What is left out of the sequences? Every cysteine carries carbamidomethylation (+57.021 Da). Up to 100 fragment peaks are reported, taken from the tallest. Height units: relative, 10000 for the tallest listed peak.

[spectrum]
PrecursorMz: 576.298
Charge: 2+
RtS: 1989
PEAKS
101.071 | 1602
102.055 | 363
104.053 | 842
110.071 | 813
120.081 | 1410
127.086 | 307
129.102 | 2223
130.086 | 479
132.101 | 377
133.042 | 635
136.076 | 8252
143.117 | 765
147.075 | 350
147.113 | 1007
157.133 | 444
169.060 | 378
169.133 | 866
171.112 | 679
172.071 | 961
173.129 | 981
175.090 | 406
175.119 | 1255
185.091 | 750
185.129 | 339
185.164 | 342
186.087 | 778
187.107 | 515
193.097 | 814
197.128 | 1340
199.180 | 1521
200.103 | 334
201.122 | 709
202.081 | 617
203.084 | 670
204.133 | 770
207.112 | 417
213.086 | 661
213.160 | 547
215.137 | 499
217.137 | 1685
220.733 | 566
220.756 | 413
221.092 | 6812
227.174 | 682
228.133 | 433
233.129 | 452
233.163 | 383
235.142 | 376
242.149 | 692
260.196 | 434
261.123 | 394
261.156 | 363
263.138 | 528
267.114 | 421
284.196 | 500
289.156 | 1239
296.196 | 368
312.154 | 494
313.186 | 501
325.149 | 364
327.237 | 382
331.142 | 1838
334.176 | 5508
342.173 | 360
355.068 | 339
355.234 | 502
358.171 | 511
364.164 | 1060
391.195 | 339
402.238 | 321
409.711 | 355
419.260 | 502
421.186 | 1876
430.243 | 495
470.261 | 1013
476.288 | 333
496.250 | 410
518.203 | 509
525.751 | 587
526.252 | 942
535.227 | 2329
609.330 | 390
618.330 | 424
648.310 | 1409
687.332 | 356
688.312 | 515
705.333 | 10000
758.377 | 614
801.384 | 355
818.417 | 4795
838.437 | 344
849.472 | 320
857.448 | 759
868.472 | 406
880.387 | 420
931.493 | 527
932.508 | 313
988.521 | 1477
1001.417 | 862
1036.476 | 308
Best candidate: YGLLGLNGCGK (prob. 0.99)
Calculated monoisotopic mass: 1150.5805 Da
Share of listed intensity explained: 58%
Bond coverage: 10 of 10
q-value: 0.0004
Species: Arabidopsis thaliana
Matched peaks: y1 (147.113) | y2 (204.133) | y3 (364.164) | y4 (421.186) | y5 (535.227) | y6 (648.310) | y7 (705.333) | y8 (818.417) | y8++ (409.711) | y9 (931.493) | y10 (988.521) | b2 (221.092) | b3 (334.176) | y1-H2O (129.102) | y1-NH3 (130.086) | y2-NH3 (187.107) | y5-NH3 (518.203) | y7-NH3 (688.312) | y8-NH3 (801.384) | b2-H2O (203.084) | a2 (193.097) | GL-CO internal (143.117) | GL internal (171.112) | NG internal (172.071) | LL-CO internal (199.180) | LL internal (227.174) | LN internal (228.133) | GLL internal (284.196) | imm(C(cam)) (133.042) | imm(Y) (136.076)

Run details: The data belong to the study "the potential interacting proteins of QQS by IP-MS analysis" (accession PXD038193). The biological source of the sample is Arabidopsis thaliana. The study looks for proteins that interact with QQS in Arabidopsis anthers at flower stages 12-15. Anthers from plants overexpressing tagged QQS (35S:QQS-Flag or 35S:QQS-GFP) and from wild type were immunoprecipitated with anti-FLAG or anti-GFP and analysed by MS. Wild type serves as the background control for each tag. The sample was digested using trypsin. Instrument and fragmentation method: LTQ, HCD.